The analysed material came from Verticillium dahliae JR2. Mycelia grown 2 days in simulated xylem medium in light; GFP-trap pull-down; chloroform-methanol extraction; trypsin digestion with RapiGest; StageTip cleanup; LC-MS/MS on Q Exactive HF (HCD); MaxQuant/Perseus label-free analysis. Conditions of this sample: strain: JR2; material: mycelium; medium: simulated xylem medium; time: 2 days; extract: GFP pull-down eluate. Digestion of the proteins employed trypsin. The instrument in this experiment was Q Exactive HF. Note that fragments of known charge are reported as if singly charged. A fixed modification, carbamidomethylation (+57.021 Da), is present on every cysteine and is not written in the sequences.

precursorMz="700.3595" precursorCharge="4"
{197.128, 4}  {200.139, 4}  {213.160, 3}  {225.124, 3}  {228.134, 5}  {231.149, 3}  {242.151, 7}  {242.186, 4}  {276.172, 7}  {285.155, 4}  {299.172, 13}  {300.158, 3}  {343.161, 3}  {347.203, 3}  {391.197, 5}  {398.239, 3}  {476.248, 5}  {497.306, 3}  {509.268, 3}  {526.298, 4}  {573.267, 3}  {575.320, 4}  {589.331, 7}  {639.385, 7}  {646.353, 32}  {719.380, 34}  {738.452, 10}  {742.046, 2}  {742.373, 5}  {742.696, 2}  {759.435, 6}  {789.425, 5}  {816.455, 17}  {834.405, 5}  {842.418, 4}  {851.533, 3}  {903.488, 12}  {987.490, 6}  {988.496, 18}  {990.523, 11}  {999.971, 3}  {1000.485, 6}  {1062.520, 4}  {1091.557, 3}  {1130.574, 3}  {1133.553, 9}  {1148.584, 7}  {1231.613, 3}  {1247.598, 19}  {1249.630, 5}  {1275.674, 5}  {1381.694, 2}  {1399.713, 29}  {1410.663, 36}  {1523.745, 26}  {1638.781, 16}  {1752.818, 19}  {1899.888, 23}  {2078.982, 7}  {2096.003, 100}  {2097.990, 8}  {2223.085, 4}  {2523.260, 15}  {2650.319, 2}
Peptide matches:
* FKDALKPVFNDLYNAVEDGTETRR, probability 99%
Formula: C124H192N34O40; Error: +1.9 ppm; Cleavages seen: 15 of 23; Source protein: Ketol-acid reductoisomerase, mitochondrial (BJF96_g7234, A0A2J8BXJ1); Protein positions: 338-361
Peaks accounted for: 2096.00 is y18; 1410.66 is y12; 719.38 is y6; 1399.71 is precursor++; 1523.75 is y13; 1899.89 is y16; 1247.60 is y11; 1752.82 is y15; 1638.78 is y14; 2523.26 is y22; 1133.55 is y10; 276.17 is b2; 2078.98 is y18-NH3; 1275.67 is b11; 834.41 is y7; 391.20 is b3; 285.16 is int(NAV); 1062.52 is y9; 197.13 is int(PV); 575.32 is b5; 242.19 is int(LK); 343.16 is int(NDL); 300.16 is int(DAL); 573.27 is int(PVFND); 999.97 is y17++; 742.05 is y19+++